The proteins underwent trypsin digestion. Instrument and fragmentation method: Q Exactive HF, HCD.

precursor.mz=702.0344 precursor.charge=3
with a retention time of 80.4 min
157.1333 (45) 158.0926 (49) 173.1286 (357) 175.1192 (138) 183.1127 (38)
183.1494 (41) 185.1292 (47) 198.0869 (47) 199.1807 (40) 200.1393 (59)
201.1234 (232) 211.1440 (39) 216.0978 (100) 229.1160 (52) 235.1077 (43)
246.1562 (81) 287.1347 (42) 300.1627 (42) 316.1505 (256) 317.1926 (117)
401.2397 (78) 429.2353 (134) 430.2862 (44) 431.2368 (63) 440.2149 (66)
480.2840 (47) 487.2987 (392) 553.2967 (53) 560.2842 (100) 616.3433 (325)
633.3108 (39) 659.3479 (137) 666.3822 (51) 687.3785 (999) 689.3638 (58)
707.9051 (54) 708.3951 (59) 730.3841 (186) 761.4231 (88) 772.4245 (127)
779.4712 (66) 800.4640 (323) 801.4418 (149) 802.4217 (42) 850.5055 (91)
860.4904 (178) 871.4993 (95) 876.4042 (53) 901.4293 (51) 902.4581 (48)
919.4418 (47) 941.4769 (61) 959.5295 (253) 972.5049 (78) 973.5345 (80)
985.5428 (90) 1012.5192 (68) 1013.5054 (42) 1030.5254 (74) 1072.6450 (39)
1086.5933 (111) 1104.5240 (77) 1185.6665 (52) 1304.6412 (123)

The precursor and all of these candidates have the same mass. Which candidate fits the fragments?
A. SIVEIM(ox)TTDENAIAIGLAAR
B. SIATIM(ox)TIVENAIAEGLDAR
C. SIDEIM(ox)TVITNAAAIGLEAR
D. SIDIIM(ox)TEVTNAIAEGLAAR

Option D. Matched b and y ions: 7 for A, 3 for B, 9 for C and 16 for D.

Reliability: 99%
Fragment assignments:
mz,ion
157.13,int. AI-CO
158.09,y1-NH3
173.13,a2
175.12,y1
183.11,b2-H2O
185.13,int. AI
198.09,int. TN-H2O
201.12,b2
216.10,int. TN
246.16,y2
287.13,int. TNA
316.15,b3
317.19,y3
401.24,a4
429.24,b4
487.30,y5
616.34,y6
687.38,y7
800.46,y8
871.50,y9
901.43,b8-H2O
919.44,b8
985.54,y10
1086.59,y11
1185.67,y12
1304.64,b12
Probably mixed in: KVSFADLVVLAGTAAVENAAR/3 at m/z 701.39, with y4 431.24, y6 659.35, y7 730.38, b7 761.42, b8 860.49, y11 1030.53, b10 1072.65